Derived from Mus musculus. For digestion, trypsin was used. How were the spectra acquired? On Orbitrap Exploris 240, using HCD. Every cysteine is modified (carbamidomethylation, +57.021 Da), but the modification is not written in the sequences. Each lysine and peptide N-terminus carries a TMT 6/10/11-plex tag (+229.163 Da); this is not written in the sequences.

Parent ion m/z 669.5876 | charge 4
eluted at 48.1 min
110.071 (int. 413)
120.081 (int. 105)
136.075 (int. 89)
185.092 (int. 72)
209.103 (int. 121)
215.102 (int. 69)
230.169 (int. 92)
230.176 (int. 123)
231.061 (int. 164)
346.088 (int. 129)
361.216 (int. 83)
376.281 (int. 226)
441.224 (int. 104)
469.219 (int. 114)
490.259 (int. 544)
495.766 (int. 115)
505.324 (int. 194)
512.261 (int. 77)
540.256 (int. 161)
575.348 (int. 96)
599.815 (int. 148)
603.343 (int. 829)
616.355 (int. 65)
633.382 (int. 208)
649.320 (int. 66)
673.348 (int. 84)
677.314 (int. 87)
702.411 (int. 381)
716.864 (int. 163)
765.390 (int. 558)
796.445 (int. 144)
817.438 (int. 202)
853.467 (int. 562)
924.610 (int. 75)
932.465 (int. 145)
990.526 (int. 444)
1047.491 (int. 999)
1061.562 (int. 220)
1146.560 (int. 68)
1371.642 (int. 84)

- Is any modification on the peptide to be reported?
  Negative.

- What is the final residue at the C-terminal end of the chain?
  K, lysine.

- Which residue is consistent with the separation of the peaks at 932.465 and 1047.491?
  Peak-to-peak difference 115.026; matches aspartate (D), residue mass 115.027.

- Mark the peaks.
  y1 = 376.281 | y2 = 505.324 | y3 = 633.382 | y4 = 796.445 | y5 = 853.467 | y6 = 990.526 | y6^2 = 495.766 | y7 = 1061.562 | y8^2 = 599.815 | y9^2 = 673.348 | y10^2 = 716.864 | y11^2 = 765.390 | b1 = 361.216 | b2 = 490.259 | b3 = 603.343 | b4 = 702.411 | b5 = 817.438 | b6 = 932.465 | b7 = 1047.491 | b8 = 1146.560 | y3-NH3 = 616.355 | a3 = 575.348 | internal PS = 185.092 | internal HA = 209.103 | internal VD = 215.102 | internal DD = 231.061 | internal DDD = 346.088 | internal PSFH = 469.219 | internal PSFHA = 540.256 | Imm-H = 110.071 | Imm-F = 120.081 | Imm-Y = 136.075 | whole tag = 230.169

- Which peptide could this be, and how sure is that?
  {"MEIVDDDVPSFHAHGYQEK": "99%"}

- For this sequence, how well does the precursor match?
  Theoretical m/z 669.5849; mass error +4.1 ppm.

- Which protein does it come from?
  Beta-crystallin B2 (Crybb2, P62696), residues 122 to 140.

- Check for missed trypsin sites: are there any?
  No missed sites.